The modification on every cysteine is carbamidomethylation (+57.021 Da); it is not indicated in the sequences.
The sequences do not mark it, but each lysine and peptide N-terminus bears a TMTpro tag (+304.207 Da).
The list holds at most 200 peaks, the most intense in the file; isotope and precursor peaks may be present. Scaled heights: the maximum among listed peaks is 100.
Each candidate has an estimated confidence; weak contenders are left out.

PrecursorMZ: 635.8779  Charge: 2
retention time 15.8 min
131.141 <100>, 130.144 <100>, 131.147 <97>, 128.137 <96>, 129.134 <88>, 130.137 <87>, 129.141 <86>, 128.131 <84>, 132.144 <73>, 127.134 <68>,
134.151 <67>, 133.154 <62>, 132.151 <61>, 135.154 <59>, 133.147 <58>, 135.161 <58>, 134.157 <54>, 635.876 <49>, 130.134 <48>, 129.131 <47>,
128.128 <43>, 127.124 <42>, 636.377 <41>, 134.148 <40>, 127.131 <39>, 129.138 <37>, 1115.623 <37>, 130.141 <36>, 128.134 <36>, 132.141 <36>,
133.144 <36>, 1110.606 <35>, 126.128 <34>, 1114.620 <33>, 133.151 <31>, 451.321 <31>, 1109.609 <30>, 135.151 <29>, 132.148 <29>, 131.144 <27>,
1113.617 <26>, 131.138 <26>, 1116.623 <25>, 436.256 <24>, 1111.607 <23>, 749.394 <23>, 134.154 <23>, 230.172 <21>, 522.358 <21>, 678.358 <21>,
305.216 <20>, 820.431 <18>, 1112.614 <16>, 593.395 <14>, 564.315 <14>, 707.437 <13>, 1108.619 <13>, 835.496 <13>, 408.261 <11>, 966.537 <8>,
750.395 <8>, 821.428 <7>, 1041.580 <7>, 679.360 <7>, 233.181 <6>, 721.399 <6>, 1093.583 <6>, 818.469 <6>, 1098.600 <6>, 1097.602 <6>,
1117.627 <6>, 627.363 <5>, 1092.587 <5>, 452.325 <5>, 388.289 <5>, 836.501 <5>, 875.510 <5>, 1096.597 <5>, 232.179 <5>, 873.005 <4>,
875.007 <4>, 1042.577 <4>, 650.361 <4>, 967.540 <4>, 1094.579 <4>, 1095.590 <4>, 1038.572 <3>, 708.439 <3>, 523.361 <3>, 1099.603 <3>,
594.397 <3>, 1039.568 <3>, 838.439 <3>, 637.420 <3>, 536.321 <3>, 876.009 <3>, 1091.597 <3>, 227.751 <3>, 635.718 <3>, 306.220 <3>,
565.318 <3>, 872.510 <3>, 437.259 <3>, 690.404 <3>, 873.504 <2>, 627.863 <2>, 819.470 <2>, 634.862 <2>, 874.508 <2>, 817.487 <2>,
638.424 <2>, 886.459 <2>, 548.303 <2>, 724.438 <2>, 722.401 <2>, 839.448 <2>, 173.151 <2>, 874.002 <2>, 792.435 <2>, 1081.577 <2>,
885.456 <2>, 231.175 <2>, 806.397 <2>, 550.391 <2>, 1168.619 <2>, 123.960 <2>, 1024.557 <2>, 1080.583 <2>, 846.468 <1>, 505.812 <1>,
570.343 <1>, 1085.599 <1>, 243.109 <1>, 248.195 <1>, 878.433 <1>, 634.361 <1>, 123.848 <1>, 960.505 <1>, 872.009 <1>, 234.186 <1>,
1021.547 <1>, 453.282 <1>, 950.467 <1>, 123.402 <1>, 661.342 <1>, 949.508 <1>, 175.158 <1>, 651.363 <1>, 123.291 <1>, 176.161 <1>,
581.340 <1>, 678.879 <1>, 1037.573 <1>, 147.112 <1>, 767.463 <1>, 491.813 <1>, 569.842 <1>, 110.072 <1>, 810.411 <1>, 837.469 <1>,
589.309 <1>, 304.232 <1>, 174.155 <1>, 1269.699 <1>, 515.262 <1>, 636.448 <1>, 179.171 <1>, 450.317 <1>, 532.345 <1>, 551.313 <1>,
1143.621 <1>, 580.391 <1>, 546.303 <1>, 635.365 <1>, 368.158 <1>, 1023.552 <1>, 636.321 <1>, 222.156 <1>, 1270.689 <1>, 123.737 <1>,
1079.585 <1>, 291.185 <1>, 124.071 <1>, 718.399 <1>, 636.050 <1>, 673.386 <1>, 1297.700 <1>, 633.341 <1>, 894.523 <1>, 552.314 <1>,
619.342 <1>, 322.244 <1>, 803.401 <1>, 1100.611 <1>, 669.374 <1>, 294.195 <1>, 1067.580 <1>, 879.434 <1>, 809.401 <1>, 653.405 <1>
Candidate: MGAAQGK, 0.60
Identified fragments: 451.321 y1, 707.437 y4, 835.496 y6, 436.256 b1, 564.315 b3, 820.431 b6, 818.469 y6-NH3, 546.303 b3-H2O, 803.401 b6-NH3, 408.261 a1, 536.321 a3, 792.435 a6, 627.363 precursor-NH3^2, 635.876 precursor^2, 305.216 whole tag, 126.128 reporter, 127.124 reporter, 127.131 reporter, 127.134 reporter, 128.128 reporter, 128.131 reporter, 128.134 reporter, 128.137 reporter, 129.131 reporter, 129.134 reporter, 129.138 reporter, 129.141 reporter, 130.134 reporter, 130.137 reporter, 130.141 reporter, 130.144 reporter, 131.138 reporter, 131.141 reporter, 131.144 reporter, 131.147 reporter, 132.141 reporter, 132.144 reporter, 132.148 reporter, 132.151 reporter, 133.144 reporter, 133.147 reporter, 133.151 reporter, 133.154 reporter, 134.148 reporter, 134.151 reporter, 134.154 reporter, 134.157 reporter, 135.151 reporter, 135.154 reporter, 135.161 reporter, 306.220 whole tag+i, 437.259 b1+i, 452.325 y1+i, 565.318 b3+i, 627.863 precursor-NH3^2+i, 636.377 precursor^2+i, 708.439 y4+i, 819.470 y6-NH3+i, 821.428 b6+i, 836.501 y6+i

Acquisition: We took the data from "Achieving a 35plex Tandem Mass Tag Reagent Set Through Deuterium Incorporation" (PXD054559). Source organism: Homo sapiens. Sample details: material: cells. Protease: trypsin. Fragmentation | HCD.